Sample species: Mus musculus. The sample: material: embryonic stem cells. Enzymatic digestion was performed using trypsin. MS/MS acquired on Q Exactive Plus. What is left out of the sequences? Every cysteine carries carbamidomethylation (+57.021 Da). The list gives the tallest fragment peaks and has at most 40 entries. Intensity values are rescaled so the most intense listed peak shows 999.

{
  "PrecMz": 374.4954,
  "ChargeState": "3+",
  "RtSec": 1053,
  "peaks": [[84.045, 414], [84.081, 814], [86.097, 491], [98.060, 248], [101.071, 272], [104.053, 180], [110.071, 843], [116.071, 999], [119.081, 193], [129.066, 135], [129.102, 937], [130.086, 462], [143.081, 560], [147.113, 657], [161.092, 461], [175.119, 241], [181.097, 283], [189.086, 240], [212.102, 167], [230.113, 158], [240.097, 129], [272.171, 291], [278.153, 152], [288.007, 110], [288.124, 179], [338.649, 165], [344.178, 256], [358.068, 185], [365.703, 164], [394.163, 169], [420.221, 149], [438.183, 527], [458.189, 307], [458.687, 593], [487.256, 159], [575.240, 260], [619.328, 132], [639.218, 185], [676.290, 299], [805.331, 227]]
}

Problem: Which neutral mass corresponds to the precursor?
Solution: That works out to 1120.464 Da: (m/z − 1.00728) × 3.

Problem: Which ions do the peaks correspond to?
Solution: 147.11 [y1], 278.15 [y2], 438.18 [y3], 575.24 [y4], 288.12 [y4^2+], 676.29 [y5], 338.65 [y5^2+], 805.33 [y6], 189.09 [b2], 129.10 [y1-H2O], 130.09 [y1-NH3], 394.16 [y6-H2O^2+], 458.19 [y7-H2O^2+], 458.69 [y7-NH3^2+], 161.09 [a2], 212.10 [internal TQ-H2O], 230.11 [internal TQ], 84.05 [immonium E-H2O], 84.08 [immonium K-NH3], 101.07 [immonium Q], 104.05 [immonium M], 110.07 [immonium H]

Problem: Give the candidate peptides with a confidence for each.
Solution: {"STQETHCMK": "99%"}

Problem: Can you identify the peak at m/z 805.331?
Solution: The peak at m/z 805.331 comes from y6, that is, the last 6 residues (ETHCMK), charge 1+.